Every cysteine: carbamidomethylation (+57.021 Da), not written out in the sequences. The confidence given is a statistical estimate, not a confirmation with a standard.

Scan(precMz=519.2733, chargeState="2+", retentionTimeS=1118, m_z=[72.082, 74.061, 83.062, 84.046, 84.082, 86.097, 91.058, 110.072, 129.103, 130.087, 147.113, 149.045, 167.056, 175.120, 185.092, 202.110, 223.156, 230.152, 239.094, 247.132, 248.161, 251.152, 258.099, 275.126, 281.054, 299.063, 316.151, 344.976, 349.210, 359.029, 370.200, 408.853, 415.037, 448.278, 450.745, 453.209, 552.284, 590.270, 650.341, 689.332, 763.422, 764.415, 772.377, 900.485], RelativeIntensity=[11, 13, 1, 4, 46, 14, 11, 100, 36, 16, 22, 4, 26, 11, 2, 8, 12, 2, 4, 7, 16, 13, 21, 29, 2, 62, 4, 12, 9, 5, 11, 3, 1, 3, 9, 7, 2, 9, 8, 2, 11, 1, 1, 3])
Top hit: HHLSDVTTK
Reliability: 99%
PTMs: none
Precursor mass error: +1.8 ppm
Bonds covered: 7 of 8
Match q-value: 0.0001
Measured neutral mass: 1036.532 Da
Identified fragments:
147.113 → y(1)
248.161 → y(2)
349.210 → y(3)
448.278 → y(4)
650.341 → y(6)
763.422 → y(7)
900.485 → y(8)
450.745 → y(8)(2+)
275.126 → b(2)
590.270 → b(5)
689.332 → b(6)
129.103 → y(1)-H2O
130.087 → y(1)-NH3
230.152 → y(2)-H2O
370.200 → b(3)-H2O
772.377 → b(7)-H2O
247.132 → a(2)
223.156 → int(HL-CO)
251.152 → int(HL)
316.151 → int(LSD)
453.209 → int(HLSD)
72.082 → V immonium
74.061 → T immonium
84.082 → K-NH3 immonium
86.097 → L/I immonium
110.072 → H immonium

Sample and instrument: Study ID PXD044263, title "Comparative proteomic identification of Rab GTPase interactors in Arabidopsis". The biological material was derived from Arabidopsis thaliana. Recorded for this sample: strain: Col-0; material: roots; treatment: naphthyl acetic acid; dose: 5 µM; time: 3 days after treatment (17 days growth); medium: 0.3x Murashige and Skoog, 1% sucrose, liquid; extract: anti-GFP co-immunoprecipitation of crosslinked microsomes. For digestion, trypsin was used. Acquired on Q Exactive.